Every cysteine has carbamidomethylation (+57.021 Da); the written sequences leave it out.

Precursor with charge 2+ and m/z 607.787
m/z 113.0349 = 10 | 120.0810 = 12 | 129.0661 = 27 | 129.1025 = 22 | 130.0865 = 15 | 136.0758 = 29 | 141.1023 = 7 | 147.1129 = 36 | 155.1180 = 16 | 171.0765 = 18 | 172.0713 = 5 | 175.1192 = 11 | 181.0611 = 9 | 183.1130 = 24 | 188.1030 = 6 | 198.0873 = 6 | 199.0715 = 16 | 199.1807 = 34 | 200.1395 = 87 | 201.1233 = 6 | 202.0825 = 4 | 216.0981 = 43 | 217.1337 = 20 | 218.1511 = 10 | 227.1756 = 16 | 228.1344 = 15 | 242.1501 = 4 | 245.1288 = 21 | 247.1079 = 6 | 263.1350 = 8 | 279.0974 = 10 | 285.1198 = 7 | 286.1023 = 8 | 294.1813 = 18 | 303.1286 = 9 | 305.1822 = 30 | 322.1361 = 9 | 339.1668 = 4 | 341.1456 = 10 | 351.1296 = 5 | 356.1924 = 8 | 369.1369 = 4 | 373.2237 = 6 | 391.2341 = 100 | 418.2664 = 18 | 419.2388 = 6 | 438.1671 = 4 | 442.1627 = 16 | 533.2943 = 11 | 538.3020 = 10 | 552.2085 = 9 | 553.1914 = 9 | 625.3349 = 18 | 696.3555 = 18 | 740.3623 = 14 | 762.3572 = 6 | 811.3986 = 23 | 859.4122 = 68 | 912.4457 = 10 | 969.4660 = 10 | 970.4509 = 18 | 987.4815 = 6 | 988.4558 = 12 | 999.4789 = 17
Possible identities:
1. TNSTADSFPFK (confidence 99%)
Chemical formula: C54H79N13O19 | Calculated mass: 1213.5615 Da | Matched intensity: 37% | Bond coverage: 9 of 10 | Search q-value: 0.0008 | Protein match: Uncharacterized protein LOC118272067 isoform X1 (LOC118272067, A0A9R0EUK9) | Taxon: Spodoptera frugiperda | Precursor neutral mass: 1213.559 Da
Assignments:
m/z 113.0349 = 10 (?) | 120.0810 = 12 (imm F) | 129.0661 = 27 (?) | 129.1025 = 22 (y1-18) | 130.0865 = 15 (y1-17) | 136.0758 = 29 (?) | 141.1023 = 7 (?) | 147.1129 = 36 (y1) | 155.1180 = 16 (?) | 171.0765 = 18 (?) | 172.0713 = 5 (?) | 175.1192 = 11 (?) | 181.0611 = 9 (?) | 183.1130 = 24 (?) | 188.1030 = 6 (a2) | 198.0873 = 6 (b2-18) | 199.0715 = 16 (b2-17) | 199.1807 = 34 (?) | 200.1395 = 87 (?) | 201.1233 = 6 (?) | 202.0825 = 4 (?) | 216.0981 = 43 (b2) | 217.1337 = 20 (?) | 218.1511 = 10 (?) | 227.1756 = 16 (?) | 228.1344 = 15 (?) | 242.1501 = 4 (?) | 245.1288 = 21 (?) | 247.1079 = 6 (?) | 263.1350 = 8 (?) | 279.0974 = 10 (?) | 285.1198 = 7 (b3-18) | 286.1023 = 8 (b3-17) | 294.1813 = 18 (y2) | 303.1286 = 9 (b3) | 305.1822 = 30 (?) | 322.1361 = 9 (?) | 339.1668 = 4 (?) | 341.1456 = 10 (?) | 351.1296 = 5 (?) | 356.1924 = 8 (?) | 369.1369 = 4 (?) | 373.2237 = 6 (y3-18) | 391.2341 = 100 (y3) | 418.2664 = 18 (?) | 419.2388 = 6 (?) | 438.1671 = 4 (?) | 442.1627 = 16 (?) | 533.2943 = 11 (?) | 538.3020 = 10 (y4) | 552.2085 = 9 (?) | 553.1914 = 9 (?) | 625.3349 = 18 (y5) | 696.3555 = 18 (?) | 740.3623 = 14 (y6) | 762.3572 = 6 (?) | 811.3986 = 23 (y7) | 859.4122 = 68 (?) | 912.4457 = 10 (y8) | 969.4660 = 10 (?) | 970.4509 = 18 (?) | 987.4815 = 6 (?) | 988.4558 = 12 (?) | 999.4789 = 17 (y9)

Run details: Species in the dataset: Spodoptera frugiperda and Trichoplusia ni. Experimental condition: strain: Sf21; material: cells; extract: tryptic peptides, high pH reversed-phase prefractionated; method: MaxQuant Andromeda peak list, HCD FTMS. The peptides come from proteins digested with trypsin. The software merged each recognised isotope cluster into one peak at charge 1.